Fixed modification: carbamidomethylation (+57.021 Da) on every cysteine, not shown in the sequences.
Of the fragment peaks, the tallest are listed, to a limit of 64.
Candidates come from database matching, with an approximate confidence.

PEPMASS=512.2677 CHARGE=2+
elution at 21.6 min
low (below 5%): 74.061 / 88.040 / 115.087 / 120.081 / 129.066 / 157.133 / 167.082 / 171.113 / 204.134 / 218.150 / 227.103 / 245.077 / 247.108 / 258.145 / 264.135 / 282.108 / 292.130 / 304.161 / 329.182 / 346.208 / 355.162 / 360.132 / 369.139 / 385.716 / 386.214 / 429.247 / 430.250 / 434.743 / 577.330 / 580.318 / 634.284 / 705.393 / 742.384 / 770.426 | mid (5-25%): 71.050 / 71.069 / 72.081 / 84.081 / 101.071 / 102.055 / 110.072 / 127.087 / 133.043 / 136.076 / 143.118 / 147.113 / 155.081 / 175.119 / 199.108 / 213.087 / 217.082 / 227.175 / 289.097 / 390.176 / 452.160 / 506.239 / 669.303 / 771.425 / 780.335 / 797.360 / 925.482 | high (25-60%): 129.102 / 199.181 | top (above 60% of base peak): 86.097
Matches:
1. LIQYCQAK, probability 99%
Mods: only the fixed ones
Molecular formula: C45H74N12O13S
Calculated mass: 1022.5219 Da
Order not shown by the fragments: none
What each peak is:
- Imm-L/I, 86.097
- a2, 199.181
- y1-H2O, 129.102
- Imm-K-NH3, 84.081
- Imm-Q, 101.071
- y1, 147.113
- b2, 227.175
- y6-NH3, 780.335
- Imm-Y, 136.076
- y5, 669.303
- y4, 506.239
- y6, 797.360
- Imm-C(cam), 133.043
- int QYC, 452.160
- int CQ, 289.097
- y3-NH3, 329.182
- y2, 218.150
- y3, 346.208
- int CQA, 360.132
- int QY, 292.130
- int QY-CO, 264.135

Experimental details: Taxonomy: Canis lupus familiaris. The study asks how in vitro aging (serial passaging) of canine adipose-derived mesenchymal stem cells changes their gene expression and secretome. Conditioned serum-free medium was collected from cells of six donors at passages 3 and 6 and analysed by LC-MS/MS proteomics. Experimental condition: strain: adipose-derived mesenchymal stem cells; material: secretome (conditioned culture medium); health: healthy donor; medium: serum-free DMEM low glucose, 48 h; extract: TCA/deoxycholate protein precipitation, trypsin digest. Proteins were subjected to digestion with trypsin. The mass spectrometer used for acquisition was Q Exactive Plus.